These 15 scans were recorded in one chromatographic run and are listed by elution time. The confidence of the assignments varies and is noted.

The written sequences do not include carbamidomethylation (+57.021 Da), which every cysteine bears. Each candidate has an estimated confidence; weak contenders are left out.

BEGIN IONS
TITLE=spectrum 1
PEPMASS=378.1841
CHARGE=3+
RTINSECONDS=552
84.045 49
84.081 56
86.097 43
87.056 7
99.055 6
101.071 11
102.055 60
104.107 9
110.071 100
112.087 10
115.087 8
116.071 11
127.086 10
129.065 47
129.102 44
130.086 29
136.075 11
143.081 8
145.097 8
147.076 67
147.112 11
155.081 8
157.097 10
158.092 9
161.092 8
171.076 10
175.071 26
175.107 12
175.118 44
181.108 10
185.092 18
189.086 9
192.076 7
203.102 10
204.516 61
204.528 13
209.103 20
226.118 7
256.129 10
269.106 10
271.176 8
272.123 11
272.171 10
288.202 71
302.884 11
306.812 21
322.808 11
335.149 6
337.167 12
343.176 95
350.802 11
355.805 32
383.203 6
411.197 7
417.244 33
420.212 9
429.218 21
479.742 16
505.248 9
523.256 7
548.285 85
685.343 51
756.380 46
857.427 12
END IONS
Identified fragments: 175.118 [y1 +R], 288.202 [y2 +L], 417.244 [y3 +E], 548.285 [y4 +M], 685.343 [y5 +H], 343.176 [y5^2], 756.380 [y6 +A], 857.427 [y7 +T], 429.218 [y7^2], 479.742 [y8^2 +T], 523.256 [y9^2 +S], 175.071 [b2 +SS], 158.092 [y1-NH3], 271.176 [y2-NH3], 420.212 [y7-H2O^2], 147.076 [a2], 161.092 [int. ST-CO], 171.076 [int. ST-H2O], 175.107 [int. TT-CO], 181.108 [int. AH-CO], 185.092 [int. TT-H2O], 189.086 [int. ST], 203.102 [int. TT], 209.103 [int. AH], 269.106 [int. HM], 411.197 [int. TTAH], 84.045 [E-H2O immonium], 86.097 [L/I immonium], 102.055 [E immonium], 110.071 [H immonium], 112.087 [R-NH3 immonium]
Possible identities:
  SSTTAHMELR | favoured, 75%

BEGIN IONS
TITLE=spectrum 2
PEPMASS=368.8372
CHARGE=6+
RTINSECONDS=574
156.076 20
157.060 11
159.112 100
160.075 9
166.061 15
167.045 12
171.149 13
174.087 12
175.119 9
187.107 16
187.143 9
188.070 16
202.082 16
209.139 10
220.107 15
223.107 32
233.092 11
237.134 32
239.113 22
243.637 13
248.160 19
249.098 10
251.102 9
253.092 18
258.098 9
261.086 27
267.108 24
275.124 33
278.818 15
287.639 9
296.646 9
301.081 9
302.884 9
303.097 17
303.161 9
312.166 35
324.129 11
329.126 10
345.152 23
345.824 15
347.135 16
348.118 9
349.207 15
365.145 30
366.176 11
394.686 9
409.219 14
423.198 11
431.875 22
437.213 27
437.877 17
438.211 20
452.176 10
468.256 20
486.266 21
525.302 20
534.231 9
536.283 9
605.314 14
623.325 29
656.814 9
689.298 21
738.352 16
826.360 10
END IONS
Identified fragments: 248.160 [y2 +TK], 349.207 [y3 +T], 486.266 [y4 +H], 243.637 [y4^2], 623.325 [y5 +H], 312.166 [y5^2], 738.352 [y6 +N(deam)], 438.211 [y7^2 +H], 437.877 [y11^3], 202.082 [b2 +NS], 365.145 [b3 +Y], 452.176 [b4 +S], 468.256 [y4-H2O], 605.314 [y5-H2O], 303.161 [y5-H2O^2], 347.135 [b3-H2O], 348.118 [b3-NH3], 174.087 [a2], 324.129 [int. HEG], 366.176 [int. VHE], 423.198 [int. VHEG], 437.213 [int. HEGL]
Possible identities:
  NSYSCSVVHEGLHN(deam)HHTTK | secure, 99%
Backbone bonds with an ion: 10 of 18 | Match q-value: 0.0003

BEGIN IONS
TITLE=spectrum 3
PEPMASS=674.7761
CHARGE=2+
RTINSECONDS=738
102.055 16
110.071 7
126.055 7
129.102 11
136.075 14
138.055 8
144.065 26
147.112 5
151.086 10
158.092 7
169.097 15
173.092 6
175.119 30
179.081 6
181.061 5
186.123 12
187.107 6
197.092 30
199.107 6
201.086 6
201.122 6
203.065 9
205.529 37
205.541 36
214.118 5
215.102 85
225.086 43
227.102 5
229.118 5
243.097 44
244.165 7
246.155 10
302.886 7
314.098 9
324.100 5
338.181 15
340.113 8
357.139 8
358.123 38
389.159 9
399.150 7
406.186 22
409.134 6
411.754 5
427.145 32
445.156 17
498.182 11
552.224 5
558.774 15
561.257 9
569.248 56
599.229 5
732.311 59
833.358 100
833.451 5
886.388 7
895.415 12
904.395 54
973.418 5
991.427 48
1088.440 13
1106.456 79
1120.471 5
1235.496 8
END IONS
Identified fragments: 175.119 [y1 +R], 246.155 [y2 +A], 406.186 [y3 +C], 569.248 [y4 +Y], 732.311 [y5 +Y], 833.358 [y6 +T], 904.395 [y7 +A], 991.427 [y8 +S], 1106.456 [y9 +D], 1235.496 [y10 +E], 243.097 [b2 +(ac)-AE], 358.123 [b3 +D], 445.156 [b4 +S], 158.092 [y1-NH3], 389.159 [y3-NH3], 552.224 [y4-NH3], 886.388 [y7-H2O], 973.418 [y8-H2O], 1088.440 [y9-H2O], 225.086 [b2-H2O], 340.113 [b3-H2O], 427.145 [b4-H2O], 498.182 [b5-H2O], 599.229 [b6-H2O], 215.102 [a2], 173.092 [int. AT], 203.065 [int. DS], 324.100 [int. YC], 102.055 [E immonium], 136.075 [Y immonium]
Possible identities:
  (ac)-AEDSATYYCAR | probable, 85%
Backbone bonds with an ion: 10 of 10 | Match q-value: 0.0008

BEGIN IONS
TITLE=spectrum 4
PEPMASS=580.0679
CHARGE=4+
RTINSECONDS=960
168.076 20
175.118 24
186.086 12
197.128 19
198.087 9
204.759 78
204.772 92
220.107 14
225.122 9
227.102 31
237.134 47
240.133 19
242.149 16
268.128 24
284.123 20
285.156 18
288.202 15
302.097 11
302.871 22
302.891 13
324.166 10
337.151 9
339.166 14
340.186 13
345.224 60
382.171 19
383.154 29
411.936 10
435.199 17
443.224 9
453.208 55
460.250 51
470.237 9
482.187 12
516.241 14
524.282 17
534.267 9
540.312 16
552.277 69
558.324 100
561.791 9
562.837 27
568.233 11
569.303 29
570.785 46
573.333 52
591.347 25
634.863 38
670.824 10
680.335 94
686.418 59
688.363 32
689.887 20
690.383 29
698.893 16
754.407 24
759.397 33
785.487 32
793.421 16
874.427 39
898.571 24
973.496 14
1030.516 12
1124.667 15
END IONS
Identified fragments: 558.324 [y6], 686.418 [y7 +K], 785.487 [y8 +V], 898.571 [y9 +L], 1124.667 [y11 +PE], 562.837 [y11^2], 591.347 [y12^2 +G], 634.863 [y13^2 +S], 237.134 [b2 +VH], 324.166 [b3 +S], 540.312 [y6-H2O], 690.383 [y14-H2O^2], 754.407 [y15-H2O^2], 435.199 [b4-NH3], 534.267 [b5-NH3], 284.123 [int. GPE], 340.186 [int. PEL], 443.224 [int. SQVQ]
Possible identities:
  VHSQVQLQESGPELVKPGASVK | probable, 90%
Backbone bonds with an ion: 9 of 21 | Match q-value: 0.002 | Protein: Antigen, B-cell receptor (A0N274)

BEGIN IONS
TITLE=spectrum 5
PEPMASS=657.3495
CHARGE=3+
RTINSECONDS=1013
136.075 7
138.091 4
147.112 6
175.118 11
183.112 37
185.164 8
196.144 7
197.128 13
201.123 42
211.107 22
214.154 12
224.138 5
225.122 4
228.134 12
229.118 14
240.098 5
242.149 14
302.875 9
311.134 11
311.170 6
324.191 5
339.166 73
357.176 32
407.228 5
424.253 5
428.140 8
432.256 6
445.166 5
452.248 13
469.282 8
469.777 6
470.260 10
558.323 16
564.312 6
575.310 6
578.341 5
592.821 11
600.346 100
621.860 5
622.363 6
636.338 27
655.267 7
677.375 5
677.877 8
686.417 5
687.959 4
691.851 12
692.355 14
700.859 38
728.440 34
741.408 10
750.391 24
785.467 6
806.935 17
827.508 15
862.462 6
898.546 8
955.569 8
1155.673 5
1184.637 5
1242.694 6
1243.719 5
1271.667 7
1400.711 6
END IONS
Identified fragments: 147.112 [y1 +K], 558.323 [y6], 686.417 [y7 +K], 1155.673 [y12], 578.341 [y12^2], 1242.694 [y13 +S], 621.860 [y13^2], 197.128 [b2 +PV], 677.375 [y14-NH3^2], 741.408 [y15-NH3^2], 622.363 [y13^2 M+1], 677.877 [y14-NH3^2 M+1]
Possible identities:
  PVQM(ox)QQSGAELVKPGASVK | uncertain, 40%

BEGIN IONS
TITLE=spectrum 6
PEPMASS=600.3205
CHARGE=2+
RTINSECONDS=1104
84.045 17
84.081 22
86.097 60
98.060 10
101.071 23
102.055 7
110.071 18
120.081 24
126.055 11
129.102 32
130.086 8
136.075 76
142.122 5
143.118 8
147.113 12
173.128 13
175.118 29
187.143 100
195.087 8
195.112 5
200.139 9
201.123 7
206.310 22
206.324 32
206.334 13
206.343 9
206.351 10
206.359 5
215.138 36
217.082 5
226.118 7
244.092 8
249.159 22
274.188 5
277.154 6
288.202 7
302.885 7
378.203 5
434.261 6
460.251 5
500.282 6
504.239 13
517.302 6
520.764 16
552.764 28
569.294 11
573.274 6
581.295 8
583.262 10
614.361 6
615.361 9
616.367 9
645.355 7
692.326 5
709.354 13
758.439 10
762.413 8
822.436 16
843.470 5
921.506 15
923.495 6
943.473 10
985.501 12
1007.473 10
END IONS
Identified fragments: 147.113 [y1 +K], 434.261 [y4 +SSL], 581.295 [y5 +M(ox)], 709.354 [y6 +Q], 822.436 [y7 +L], 985.501 [y8 +Y], 215.138 [b2 +TL], 378.203 [b3 +Y], 129.102 [y1-H2O], 130.086 [y1-NH3], 645.355 [y6-CH4SO], 692.326 [y6-NH3], 758.439 [y7-CH4SO], 921.506 [y8-CH4SO], 187.143 [a2], 84.045 [Q-NH3 immonium], 84.081 [K-NH3 immonium], 86.097 [L/I immonium], 101.071 [Q immonium], 136.075 [Y immonium]
Possible identities:
  TLYLQM(ox)SSLK | secure, 99%
Backbone bonds with an ion: 6 of 9 | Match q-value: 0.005

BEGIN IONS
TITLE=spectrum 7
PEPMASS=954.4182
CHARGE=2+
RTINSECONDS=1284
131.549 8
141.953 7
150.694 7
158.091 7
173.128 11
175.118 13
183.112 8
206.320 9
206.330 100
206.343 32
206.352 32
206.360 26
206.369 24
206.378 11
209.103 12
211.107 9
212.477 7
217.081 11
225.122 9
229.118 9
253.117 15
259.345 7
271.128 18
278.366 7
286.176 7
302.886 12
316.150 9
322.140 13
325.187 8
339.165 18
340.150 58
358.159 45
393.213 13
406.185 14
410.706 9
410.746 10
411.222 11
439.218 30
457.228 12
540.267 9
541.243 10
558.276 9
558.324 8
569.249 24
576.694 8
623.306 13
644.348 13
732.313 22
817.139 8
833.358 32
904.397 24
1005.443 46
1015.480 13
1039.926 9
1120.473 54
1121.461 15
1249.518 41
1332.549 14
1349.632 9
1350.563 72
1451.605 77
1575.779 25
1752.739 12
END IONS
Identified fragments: 175.118 [y1 +R], 406.185 [y3 +CA], 569.249 [y4 +Y], 732.313 [y5 +Y], 833.358 [y6 +T], 904.397 [y7 +A], 1005.443 [y8 +T], 1120.473 [y9 +D], 1249.518 [y10 +E], 1350.563 [y11 +T], 1451.605 [y12 +T], 1752.739 [y15 +DSV], 271.128 [b2 +(ac)-LD], 358.159 [b3 +S], 457.228 [b4 +V], 558.276 [b5 +T], 158.091 [y1-NH3], 1332.549 [y11-H2O], 253.117 [b2-H2O], 340.150 [b3-H2O], 439.218 [b4-H2O], 540.267 [b5-H2O], 217.081 [int. DT]
Possible identities:
  (ac)-LDSVTTEDTATYYCAR | probable, 85%
Backbone bonds with an ion: 14 of 15 | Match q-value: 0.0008 | Protein: IgA heavy chain variable region (K7T9R0)

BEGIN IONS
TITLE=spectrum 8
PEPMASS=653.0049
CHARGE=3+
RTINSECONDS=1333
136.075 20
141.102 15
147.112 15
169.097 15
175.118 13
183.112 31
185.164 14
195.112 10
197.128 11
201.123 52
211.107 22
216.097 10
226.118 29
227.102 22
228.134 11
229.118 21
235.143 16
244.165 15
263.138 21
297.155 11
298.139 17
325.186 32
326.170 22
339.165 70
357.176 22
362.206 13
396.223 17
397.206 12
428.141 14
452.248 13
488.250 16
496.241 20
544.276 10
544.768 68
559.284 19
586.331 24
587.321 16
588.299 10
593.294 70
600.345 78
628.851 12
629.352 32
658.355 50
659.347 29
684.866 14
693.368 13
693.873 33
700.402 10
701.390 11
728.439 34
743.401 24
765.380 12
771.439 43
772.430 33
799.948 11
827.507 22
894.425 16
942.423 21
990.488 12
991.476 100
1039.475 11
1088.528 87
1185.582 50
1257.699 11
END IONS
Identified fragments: 147.112 [y1 +K], 765.380 [y6], 894.425 [y7 +E], 991.476 [y8 +P], 496.241 [y8^2], 1088.528 [y9 +P], 544.768 [y9^2], 1185.582 [y10 +P], 593.294 [y10^2], 169.097 [b2 +AP], 297.155 [b3 +Q], 396.223 [b4 +V], 559.284 [b5 +Y], 658.355 [b6 +V], 771.439 [b7 +L], 141.102 [a2], 325.186 [int. PQV], 362.206 [int. VYV], 488.250 [int. PQVY], 587.321 [int. PQVYV], 700.402 [int. PQVYVL], 136.075 [Y immonium]
Possible identities:
  APQVYVLPPPEEEMTKK picked at isotope +1 | probable, 85%
Backbone bonds with an ion: 11 of 16

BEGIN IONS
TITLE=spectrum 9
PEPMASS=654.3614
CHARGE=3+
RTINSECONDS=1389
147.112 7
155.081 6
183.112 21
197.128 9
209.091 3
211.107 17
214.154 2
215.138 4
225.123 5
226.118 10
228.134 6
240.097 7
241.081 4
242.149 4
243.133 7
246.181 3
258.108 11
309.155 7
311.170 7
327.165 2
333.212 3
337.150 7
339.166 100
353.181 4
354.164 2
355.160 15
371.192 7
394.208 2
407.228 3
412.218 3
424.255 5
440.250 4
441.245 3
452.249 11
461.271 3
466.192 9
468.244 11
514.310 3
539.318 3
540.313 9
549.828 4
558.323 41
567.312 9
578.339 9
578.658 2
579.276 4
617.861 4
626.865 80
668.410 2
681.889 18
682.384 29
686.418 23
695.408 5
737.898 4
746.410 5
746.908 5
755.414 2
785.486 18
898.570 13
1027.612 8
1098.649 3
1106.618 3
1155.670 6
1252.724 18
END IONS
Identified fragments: none made
Possible identities: unidentified

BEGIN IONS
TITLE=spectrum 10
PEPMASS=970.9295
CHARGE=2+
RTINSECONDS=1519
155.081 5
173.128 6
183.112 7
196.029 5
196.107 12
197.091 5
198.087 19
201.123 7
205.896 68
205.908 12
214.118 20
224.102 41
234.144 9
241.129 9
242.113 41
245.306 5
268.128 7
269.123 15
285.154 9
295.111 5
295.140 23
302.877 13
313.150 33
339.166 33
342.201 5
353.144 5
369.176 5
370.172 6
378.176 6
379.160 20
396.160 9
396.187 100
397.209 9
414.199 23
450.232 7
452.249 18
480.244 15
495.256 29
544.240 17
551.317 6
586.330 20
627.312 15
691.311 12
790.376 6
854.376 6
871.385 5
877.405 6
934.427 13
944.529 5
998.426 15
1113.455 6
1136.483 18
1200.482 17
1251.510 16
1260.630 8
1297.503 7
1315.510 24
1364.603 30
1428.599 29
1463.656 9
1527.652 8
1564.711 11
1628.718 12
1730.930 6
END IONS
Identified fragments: 234.144 [y2 +SK], 397.209 [y3 +Y], 544.240 [y4 +M(ox)], 691.311 [y5 +F], 854.376 [y6 +Y], 998.426 [y8 +GS], 1113.455 [y9 +D], 1200.482 [y10 +S], 1315.510 [y11 +D], 1428.599 [y12 +L], 1527.652 [y13 +V], 1628.718 [y14 +T], 242.113 [b2 +(+26)-NT], 313.150 [b3 +A], 414.199 [b4 +T], 480.244 [y4-CH4SO], 627.312 [y5-CH4SO], 790.376 [y6-CH4SO], 877.405 [y7-CH4SO], 934.427 [y8-CH4SO], 1136.483 [y10-CH4SO], 1251.510 [y11-CH4SO], 1297.503 [y11-H2O], 1364.603 [y12-CH4SO], 1564.711 [y14-CH4SO], 224.102 [b2-H2O], 295.140 [b3-H2O], 396.187 [b4-H2O], 495.256 [b5-H2O], 214.118 [a2], 285.154 [a3], 173.128 [int. TV-CO], 183.112 [int. TV-H2O], 201.123 [int. TV], 295.111 [int. FM(ox)]
Possible identities:
  (+26)-NTATVLDSDGSYFM(ox)YSK | probable, 90%
Backbone bonds with an ion: 13 of 16 | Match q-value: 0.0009

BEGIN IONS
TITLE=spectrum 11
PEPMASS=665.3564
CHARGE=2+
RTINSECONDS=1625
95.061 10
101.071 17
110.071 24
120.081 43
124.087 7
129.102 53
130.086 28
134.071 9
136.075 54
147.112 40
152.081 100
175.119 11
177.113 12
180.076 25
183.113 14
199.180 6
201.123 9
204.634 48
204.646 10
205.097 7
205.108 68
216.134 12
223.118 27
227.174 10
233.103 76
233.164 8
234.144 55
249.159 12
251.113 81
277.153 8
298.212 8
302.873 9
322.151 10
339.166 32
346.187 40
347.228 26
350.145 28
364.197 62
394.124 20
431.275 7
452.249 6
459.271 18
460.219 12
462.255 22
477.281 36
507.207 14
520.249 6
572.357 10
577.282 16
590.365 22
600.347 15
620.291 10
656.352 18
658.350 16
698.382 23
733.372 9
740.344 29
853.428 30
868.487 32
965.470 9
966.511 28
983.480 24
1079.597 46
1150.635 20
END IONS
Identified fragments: 147.112 [y1 +K], 234.144 [y2 +S], 347.228 [y3 +L], 462.255 [y4 +D], 577.282 [y5 +D], 740.344 [y6 +Y], 853.428 [y7 +I], 966.511 [y8 +I], 1079.597 [y9 +L], 1150.635 [y10 +A], 180.076 [b1 +(ac)-H], 251.113 [b2 +A], 364.197 [b3 +L], 477.281 [b4 +I], 590.365 [b5 +I], 983.480 [b8 +YDD], 129.102 [y1-H2O], 130.086 [y1-NH3], 216.134 [y2-H2O], 233.103 [b2-H2O], 346.187 [b3-H2O], 459.271 [b4-H2O], 572.357 [b5-H2O], 965.470 [b8-H2O], 152.081 [a1], 223.118 [a2], 656.352 [precursor-H2O^2], 183.113 [int. LS-H2O], 199.180 [int. LI-CO], 201.123 [int. LS], 227.174 [int. LI], 249.159 [int. IY-CO], 277.153 [int. IY], 298.212 [int. ALI], 394.124 [int. YDD], 507.207 [int. IYDD], 110.071 [H immonium], 136.075 [Y immonium]
Possible identities:
  (ac)-HALIIYDDLSK | probable, 85%
Backbone bonds with an ion: 10 of 10 | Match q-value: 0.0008

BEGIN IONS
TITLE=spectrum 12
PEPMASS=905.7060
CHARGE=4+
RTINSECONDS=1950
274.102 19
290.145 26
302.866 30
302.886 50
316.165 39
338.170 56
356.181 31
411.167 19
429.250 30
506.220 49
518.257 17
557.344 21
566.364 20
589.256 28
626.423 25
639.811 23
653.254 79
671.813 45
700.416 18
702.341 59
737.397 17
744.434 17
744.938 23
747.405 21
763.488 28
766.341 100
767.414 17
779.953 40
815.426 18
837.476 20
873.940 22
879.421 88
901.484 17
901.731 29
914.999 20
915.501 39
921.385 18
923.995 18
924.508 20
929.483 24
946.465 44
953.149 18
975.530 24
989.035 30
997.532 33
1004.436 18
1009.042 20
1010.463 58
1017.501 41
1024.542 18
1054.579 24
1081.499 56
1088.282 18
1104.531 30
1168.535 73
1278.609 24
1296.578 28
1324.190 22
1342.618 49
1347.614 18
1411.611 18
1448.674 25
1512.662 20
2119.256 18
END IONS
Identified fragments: 290.145 [y2 +DR], 506.220 [y4 +SE], 653.254 [y5 +M(ox)], 766.341 [y6 +I], 879.421 [y7 +L], 1010.463 [y8 +M], 1081.499 [y9 +A], 1168.535 [y10 +S], 1296.578 [y12 +GA], 1411.611 [y13 +D], 1512.662 [y14 +T], 557.344 [b5], 744.434 [b14^2], 779.953 [b15^2 +A], 837.476 [b16^2 +N(deam)], 924.508 [b18^2 +SS], 1054.579 [b20^2 +FL], 589.256 [y5-CH4SO], 702.341 [y6-CH4SO], 815.426 [y7-CH4SO], 946.465 [y8-CH4SO], 1017.501 [y9-CH4SO], 1104.531 [y10-CH4SO], 1347.614 [y13-CH4SO], 1448.674 [y14-CH4SO], 915.501 [b18-H2O^2], 989.035 [b19-H2O^2], 274.102 [int. AN(deam)S], 316.165 [int. PAF], 429.250 [int. PAFI], 518.257 [int. PYGTV], 744.938 [b14^2 M+1]
Possible identities:
  LKPAFIKPYGTVTAAN(deam)SSFLTDGASAMLIM(ox)SEDR | favoured, 70%
  LKPAFIKPYGTVTAANSSFLTDGASAMLIM(ox)SEDR picked at isotope +1 | outside chance, 15%
Deamidation and a 13C precursor both add about 1 Da.
Protein: Trifunctional enzyme subunit beta, mitochondrial (Hadhb, Q99JY0)

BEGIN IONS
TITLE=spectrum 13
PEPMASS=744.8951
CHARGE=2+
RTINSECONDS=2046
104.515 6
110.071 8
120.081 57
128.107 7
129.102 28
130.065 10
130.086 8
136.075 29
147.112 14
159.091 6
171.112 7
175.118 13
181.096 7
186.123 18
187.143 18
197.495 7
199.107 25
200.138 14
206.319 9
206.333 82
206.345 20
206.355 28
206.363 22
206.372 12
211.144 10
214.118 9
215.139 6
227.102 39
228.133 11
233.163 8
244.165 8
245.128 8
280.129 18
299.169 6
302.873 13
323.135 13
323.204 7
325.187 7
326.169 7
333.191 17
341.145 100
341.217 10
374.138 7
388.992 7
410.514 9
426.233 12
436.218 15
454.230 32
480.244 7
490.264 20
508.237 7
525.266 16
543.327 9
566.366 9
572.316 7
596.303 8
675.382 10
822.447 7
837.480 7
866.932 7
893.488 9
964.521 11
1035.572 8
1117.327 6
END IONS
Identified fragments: 280.129 [y2 +NF], 490.264 [y4 +PI], 675.382 [y6 +GK], 822.447 [y7 +F], 893.488 [y8 +A], 964.521 [y9 +A], 227.102 [b2 +(+26)-EA], 341.145 [b3 +N], 454.230 [b4 +L], 525.266 [b5 +A], 596.303 [b6 +A], 323.135 [b3-H2O], 436.218 [b4-H2O], 508.237 [b5-NH3], 199.107 [a2], 426.233 [a4], 186.123 [int. GK], 200.138 [int. NL-CO], 211.144 [int. PI], 214.118 [int. AAA], 228.133 [int. NL], 299.169 [int. ANL], 325.187 [int. PIN], 333.191 [int. FGK], 120.081 [F immonium]
Possible identities:
  (+26)-EANLAAAFGKPINF | probable, 90%
Backbone bonds with an ion: 9 of 13 | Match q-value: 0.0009 | Protein: Dihydrolipoyl dehydrogenase, mitochondrial (Dld, O08749)

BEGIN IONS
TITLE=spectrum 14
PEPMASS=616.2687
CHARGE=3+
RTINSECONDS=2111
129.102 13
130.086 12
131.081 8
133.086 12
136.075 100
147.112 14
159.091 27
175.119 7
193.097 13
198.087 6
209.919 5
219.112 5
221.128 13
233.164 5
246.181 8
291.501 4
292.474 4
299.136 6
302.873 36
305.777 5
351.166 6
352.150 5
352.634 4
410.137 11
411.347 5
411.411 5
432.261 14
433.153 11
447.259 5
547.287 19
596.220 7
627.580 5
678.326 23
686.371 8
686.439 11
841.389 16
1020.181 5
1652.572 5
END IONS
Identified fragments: 147.112 [y1 +K], 246.181 [y2 +V], 432.261 [y3 +W], 547.287 [y4 +N(deam)], 678.326 [y5 +M], 841.389 [y6 +Y], 129.102 [y1-H2O], 130.086 [y1-NH3], 198.087 [b3-H2O], 131.081 [a2], 410.137 [int. YMN(deam)], 433.153 [int. MN(deam)W], 596.220 [int. YMN(deam)W], 136.075 [Y immonium], 159.091 [W immonium]
Possible identities:
  ASGYTFTDYYMN(deam)WVK | probable, 90%
Backbone bonds with an ion: 6 of 14 | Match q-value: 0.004

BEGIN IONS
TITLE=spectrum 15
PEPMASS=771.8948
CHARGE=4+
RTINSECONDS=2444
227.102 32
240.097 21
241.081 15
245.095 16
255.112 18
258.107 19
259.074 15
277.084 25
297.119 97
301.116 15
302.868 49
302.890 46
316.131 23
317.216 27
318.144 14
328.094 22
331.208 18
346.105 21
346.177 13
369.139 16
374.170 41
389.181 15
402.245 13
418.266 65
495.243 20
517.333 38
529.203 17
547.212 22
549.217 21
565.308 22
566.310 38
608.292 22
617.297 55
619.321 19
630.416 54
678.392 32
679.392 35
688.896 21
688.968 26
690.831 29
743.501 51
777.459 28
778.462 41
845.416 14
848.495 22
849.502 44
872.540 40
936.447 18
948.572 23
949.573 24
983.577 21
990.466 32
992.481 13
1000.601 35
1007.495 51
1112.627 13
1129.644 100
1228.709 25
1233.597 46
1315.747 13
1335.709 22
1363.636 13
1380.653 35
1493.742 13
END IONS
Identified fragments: 317.216 [y3 +GIK], 418.266 [y4 +T], 517.333 [y5 +V], 630.416 [y6 +L], 743.501 [y7 +I], 872.540 [y8 +E], 1000.601 [y9 +Q], 1129.644 [y10 +E], 1228.709 [y11 +V], 1315.747 [y12 +S], 318.144 [b2 +(ac)-QF], 389.181 [b3 +A], 936.447 [b8], 1007.495 [b9 +A], 1233.597 [b11 +PE], 617.297 [b11^2], 1380.653 [b12 +F], 690.831 [b12^2], 1493.742 [b13 +I], 983.577 [y9-NH3], 301.116 [b2-NH3], 990.466 [b9-NH3], 495.243 [b9-H2O^2], 608.292 [b11-H2O^2], 1363.636 [b12-NH3], 227.102 [int. PE], 240.097 [int. EQ-H2O], 258.107 [int. EQ], 259.074 [int. EM(ox)-H2O], 277.084 [int. EM(ox)], 374.170 [int. PEF], 619.321 [int. PIHAEA]
Possible identities:
  (ac)-QFAPIHAEAPEFIEM(ox)SVEQEILVTGIK | uncertain, 55%

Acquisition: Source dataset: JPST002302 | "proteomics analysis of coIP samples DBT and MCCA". Organism(s): Mus musculus. Recorded for this sample: genotype: wild type; treatment: IgG control pull-down. Peptides were produced with trypsin as the protease. Acquired on Q Exactive with HCD.